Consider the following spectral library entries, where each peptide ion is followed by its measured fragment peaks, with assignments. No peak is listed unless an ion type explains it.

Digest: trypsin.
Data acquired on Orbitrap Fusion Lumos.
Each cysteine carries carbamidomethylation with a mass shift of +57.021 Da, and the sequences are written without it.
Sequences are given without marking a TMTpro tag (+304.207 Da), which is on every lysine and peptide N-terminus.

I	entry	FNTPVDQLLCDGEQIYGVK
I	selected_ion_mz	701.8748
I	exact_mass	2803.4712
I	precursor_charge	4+
136.075:20.9 [immonium Y]
169.133:5.4 [internal PV-CO]
197.128:5.8 [internal PV]
244.092:9.4 [internal DQ]
275.699:5.2 [y2^2]
276.064:10.4 [internal CD]
305.213:5.0 [intact tag]
312.154:21.4 [internal PVD]
315.129:8.8 [internal GEQ]
333.085:10.5 [internal CDG]
430.157:8.5 [internal DGEQ]
440.212:12.2 [internal PVDQ]
451.319:90.9 [y1]
452.282:12.0 [b1]
462.128:11.3 [internal CDGE]
550.384:21.9 [y2]
566.324:23.2 [b2]
607.407:100.0 [y3]
639.374:9.0 [a3]
649.361:17.6 [b3-H2O]
667.371:93.7 [b3]
770.469:61.6 [y4]
835.495:5.1 [a5]
863.490:28.4 [b5]
883.556:12.2 [y5]
978.518:17.9 [b6]
1106.582:18.6 [b7]
1219.664:11.9 [b8]
1332.747:12.6 [b9]
$$$$
Chance of being right: 99%

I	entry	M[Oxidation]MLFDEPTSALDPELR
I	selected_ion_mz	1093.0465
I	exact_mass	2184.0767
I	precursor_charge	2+
175.119:6.8 [y1]
288.202:12.3 [y2]
305.213:2.8 [intact tag]
452.250:4.4 [b1]
497.268:3.5 [y4-NH3]
514.297:100.0 [y4]
612.297:3.5 [y5-NH3]
632.377:4.6 [b3-CH4SO]
779.443:2.9 [b4-CH4SO]
894.471:11.5 [b5-CH4SO]
958.473:4.1 [b5]
1023.515:7.4 [b6-CH4SO]
1061.043:48.2 [precursor-CH4SO^2]
1087.515:4.2 [b6]
1098.582:11.4 [y10]
1227.621:14.1 [y11]
1342.639:4.8 [y12]
1489.707:3.4 [y13]
1607.795:10.3 [b12-CH4SO]
1671.809:5.4 [b12]
1733.829:3.8 [y15]
$$$$
Chance of being right: 99%

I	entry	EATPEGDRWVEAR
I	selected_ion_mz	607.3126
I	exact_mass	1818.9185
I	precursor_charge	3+
158.092:9.3 [y1-NH3]
175.119:36.0 [y1]
229.129:6.8 [y2-NH3]
246.156:100.0 [y2]
305.213:7.9 [intact tag]
375.198:9.4 [y3]
399.150:4.9 [internal PEGD]
406.261:4.8 [a1]
408.726:32.2 [y6^2]
434.257:22.8 [b1]
474.267:8.1 [y4]
494.751:40.6 [y8^2]
505.293:27.9 [b2]
580.795:10.1 [b8^2]
588.329:9.2 [b3-H2O]
599.285:10.0 [y10-NH3^2]
660.345:26.3 [y5]
693.841:18.0 [y12^2]
694.342:25.3 [y12^2+i]
787.892:25.2 [b11^2]
788.392:46.0 [b11^2+i]
799.422:9.0 [y6-NH3]
971.467:15.6 [y8-NH3]
988.497:5.1 [y8]
1004.480:7.0 [b7]
1100.514:8.9 [y9-NH3]
1197.564:32.5 [y10-NH3]
1298.617:4.5 [y11-NH3]
1299.616:5.3 [y11-NH3+i]
1369.647:5.8 [y12-NH3]
1370.645:7.6 [y12-NH3+i]
$$$$
Chance of being right: 99%

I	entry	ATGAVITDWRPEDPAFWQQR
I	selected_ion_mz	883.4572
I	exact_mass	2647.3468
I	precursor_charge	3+
159.091:5.4 [immonium W]
175.118:7.6 [y1]
286.151:2.5 [y2-NH3]
303.178:2.2 [y2]
305.214:2.0 [intact tag]
342.129:2.3 [internal PED]
343.187:3.5 [internal WR]
376.251:8.9 [b1]
414.210:2.4 [y3-NH3]
431.235:1.8 [y3]
477.301:3.5 [b2]
534.319:2.0 [b3]
569.282:1.9 [internal WRPE]
605.357:8.6 [b4]
617.314:2.4 [y4]
688.385:4.0 [b10^2]
704.426:14.7 [b5]
808.390:57.3 [y12^2]
808.891:69.2 [y12^2+i]
817.507:5.0 [b6]
858.946:26.8 [b13^2]
915.443:5.6 [y7-NH3]
932.471:100.0 [y7]
942.992:3.1 [b15^2]
1016.522:3.4 [b16^2]
1017.029:5.6 [b16^2+i]
1033.583:26.5 [b8]
1047.497:3.7 [y8]
1273.593:12.7 [y10]
1615.767:3.2 [y12]
$$$$
Chance of being right: 99%

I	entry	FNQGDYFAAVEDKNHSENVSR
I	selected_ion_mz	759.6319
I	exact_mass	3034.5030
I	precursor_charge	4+
120.081:29.3 [immonium F]
136.075:41.3 [immonium Y]
305.213:11.2 [intact tag]
424.286:5.7 [a1]
452.283:28.7 [b1]
475.261:5.0 [y4]
566.325:27.0 [b2]
596.975:5.9 [y13^3]
597.307:7.9 [y13^3+i]
604.304:4.7 [y5]
620.656:5.2 [y14^3]
687.874:22.7 [y9^2]
691.333:14.3 [y6]
694.385:9.9 [b3]
745.386:13.8 [y10^2]
751.407:6.4 [b4]
809.907:27.9 [y11^2]
828.396:9.6 [y7]
849.405:12.5 [b5-NH3]
859.442:32.2 [y12^2]
866.431:100.0 [b5]
894.961:48.2 [y13^2]
930.477:65.7 [y14^2]
942.440:5.8 [y8]
1001.494:5.6 [a6]
1004.010:28.0 [y15^2]
1012.470:4.4 [b6-NH3]
1029.493:37.4 [b6]
1085.545:8.2 [y16^2]
1357.722:5.6 [y9-NH3]
$$$$
Chance of being right: 99%